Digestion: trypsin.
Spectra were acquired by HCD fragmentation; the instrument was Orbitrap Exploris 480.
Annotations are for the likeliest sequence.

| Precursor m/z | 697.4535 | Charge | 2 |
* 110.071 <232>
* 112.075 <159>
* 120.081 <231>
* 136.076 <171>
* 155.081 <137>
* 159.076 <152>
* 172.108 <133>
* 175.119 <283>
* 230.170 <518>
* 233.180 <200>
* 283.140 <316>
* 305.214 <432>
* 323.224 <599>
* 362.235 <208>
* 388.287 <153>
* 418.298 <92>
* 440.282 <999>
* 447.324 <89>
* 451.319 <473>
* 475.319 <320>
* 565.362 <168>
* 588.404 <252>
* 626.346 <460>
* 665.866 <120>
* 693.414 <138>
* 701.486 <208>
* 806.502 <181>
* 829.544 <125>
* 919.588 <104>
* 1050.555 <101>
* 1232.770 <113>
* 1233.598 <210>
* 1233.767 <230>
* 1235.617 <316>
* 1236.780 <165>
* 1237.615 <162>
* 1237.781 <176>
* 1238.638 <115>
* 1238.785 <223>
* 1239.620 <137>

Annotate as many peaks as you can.
y1 = 451.319; y3 = 565.362; y4 = 693.414; y5 = 806.502; y6 = 919.588; b1 = 362.235; b2 = 475.319; b3 = 588.404; b4 = 701.486; b5 = 829.544; a2 = 447.324; cleaved tag = 305.214

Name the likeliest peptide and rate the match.
(+304.21)-GIIIQGGK(+304.21) (prob. 99%)